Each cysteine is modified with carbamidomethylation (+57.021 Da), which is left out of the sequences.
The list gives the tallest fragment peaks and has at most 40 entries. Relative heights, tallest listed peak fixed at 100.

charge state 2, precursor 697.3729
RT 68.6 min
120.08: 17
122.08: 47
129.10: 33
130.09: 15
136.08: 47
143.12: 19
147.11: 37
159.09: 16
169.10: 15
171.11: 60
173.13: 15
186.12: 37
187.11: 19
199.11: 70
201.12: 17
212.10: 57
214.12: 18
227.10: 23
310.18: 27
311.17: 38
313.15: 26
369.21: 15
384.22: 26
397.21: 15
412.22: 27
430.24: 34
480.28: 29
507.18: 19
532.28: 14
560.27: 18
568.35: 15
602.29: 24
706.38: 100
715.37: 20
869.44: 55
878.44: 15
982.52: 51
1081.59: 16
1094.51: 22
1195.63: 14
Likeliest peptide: TPNVLYPEGLYK
Reliability: 0.99
PTMs: none
Share of listed intensity explained: 71%
Backbone bonds with an ion: 8 of 11
Observed mass: 1392.731 Da
Order taken from the database: T1-P2, P7-E8, G9-L10
Peaks accounted for: 706.38 (y6); 199.11 (b2); 171.11 (a2); 212.10 (PN internal); 869.44 (y7); 982.52 (y8); 136.08 (imm Y); 311.17 (PNV internal); 186.12 (NV-CO internal); 147.11 (y1); 129.10 (y1-H2O); 480.28 (y4); 412.22 (b4); 310.18 (y2); 313.15 (b3); 384.22 (a4); 227.10 (PE internal); 560.27 (PEGLY internal); 214.12 (NV internal); 1081.59 (y9); 397.21 (PEGL internal); 130.09 (y1-NH3); 1195.63 (y10)

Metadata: Digestion protease: trypsin. Recorded on Q Exactive.